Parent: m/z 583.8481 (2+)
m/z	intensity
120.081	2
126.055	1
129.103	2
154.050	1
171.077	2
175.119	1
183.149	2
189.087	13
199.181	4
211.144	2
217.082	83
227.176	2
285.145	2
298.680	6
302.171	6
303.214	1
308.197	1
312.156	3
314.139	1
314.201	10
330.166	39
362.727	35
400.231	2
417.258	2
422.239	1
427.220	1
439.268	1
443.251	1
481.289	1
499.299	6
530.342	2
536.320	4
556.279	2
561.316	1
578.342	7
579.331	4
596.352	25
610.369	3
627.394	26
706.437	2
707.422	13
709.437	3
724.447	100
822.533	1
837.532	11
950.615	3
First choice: SEILPPINRK
Estimated probability: 99%
Molecular formula: C52H91N15O15
Theoretical neutral mass: 1165.6819 Da
Precursor mass error: -0.2 ppm
Matched intensity: 85%
Bond coverage: 7 of 9
Order not fixed by the main ion series: S1-E2, R9-K10
Marked peaks:
  129.103 y1-H2O+
  183.149 internal LP-CO
  189.087 a2+
  199.181 internal IL-CO
  211.144 internal LP
  217.082 b2+
  227.176 internal IL
  302.171 a3+
  303.214 y2+
  308.197 internal LPP
  312.156 b3-H2O+
  314.201 y5++
  330.166 b3+
  362.727 y6++
  400.231 y3-NH3+
  417.258 y3+
  422.239 internal PPIN
  443.251 b4+
  481.289 internal PINR
  530.342 y4+
  578.342 internal PPINR
  610.369 y5-NH3+
  627.394 y5+
  707.422 y6-NH3+
  724.447 y6+
  837.532 y7+
  950.615 y8+

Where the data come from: Conditions of this sample: run type: standard. Fragmentation mode: HCD. The peptides are synthetic standards.